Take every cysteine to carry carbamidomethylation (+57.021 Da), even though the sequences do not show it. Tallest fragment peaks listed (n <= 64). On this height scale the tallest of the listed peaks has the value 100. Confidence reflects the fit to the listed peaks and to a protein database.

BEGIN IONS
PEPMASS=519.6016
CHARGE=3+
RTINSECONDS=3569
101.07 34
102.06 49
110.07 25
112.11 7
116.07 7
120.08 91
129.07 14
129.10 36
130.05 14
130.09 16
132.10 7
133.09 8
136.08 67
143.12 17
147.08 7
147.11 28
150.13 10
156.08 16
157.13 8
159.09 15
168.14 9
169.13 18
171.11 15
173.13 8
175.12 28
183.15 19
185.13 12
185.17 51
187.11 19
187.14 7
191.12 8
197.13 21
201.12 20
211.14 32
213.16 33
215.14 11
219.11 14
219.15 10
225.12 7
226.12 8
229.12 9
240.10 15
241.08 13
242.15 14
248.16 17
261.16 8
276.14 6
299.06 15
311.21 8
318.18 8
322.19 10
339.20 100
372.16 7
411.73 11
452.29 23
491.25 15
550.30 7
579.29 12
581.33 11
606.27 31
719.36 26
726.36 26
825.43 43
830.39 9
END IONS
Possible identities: {"[+26.0157]-IAQLEEQLDNETK": 0.85, "another sequence or form": 0.15}
Modifications: an acetaldehyde adduct on the N-terminus; Precursor error: +6.4 ppm; Bonds covered: 9 of 12; Protein: Myosin-9 (MYH9, P35579); Protein's organism: Homo sapiens; Stretches of unproven order: I1-A2, E6-Q7, N10-E11
Fragment matches: 101.07 Q immonium, 102.06 E immonium, 112.11 a1, 116.07 y2-NH3 2+, 129.10 y1-H2O, 130.09 y1-NH3, 147.11 y1, 183.15 a2, 211.14 b2, 248.16 y2, 311.21 a3, 339.20 b3, 452.29 b4, 491.25 y4, 581.33 b5, 606.27 y5, 719.36 y6, 830.39 y7-NH3

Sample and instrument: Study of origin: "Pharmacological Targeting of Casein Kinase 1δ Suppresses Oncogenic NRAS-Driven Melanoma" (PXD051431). Species: Homo sapiens. Recorded for this sample: strain: SK-MEL-103; material: cells; treatment: bait: FLAG-S-NRAS Q61R; extract: tandem affinity purification (anti-FLAG then S-protein). Protein digestion was performed with trypsin. For these measurements the instrument was Q Exactive and fragmentation was done by HCD.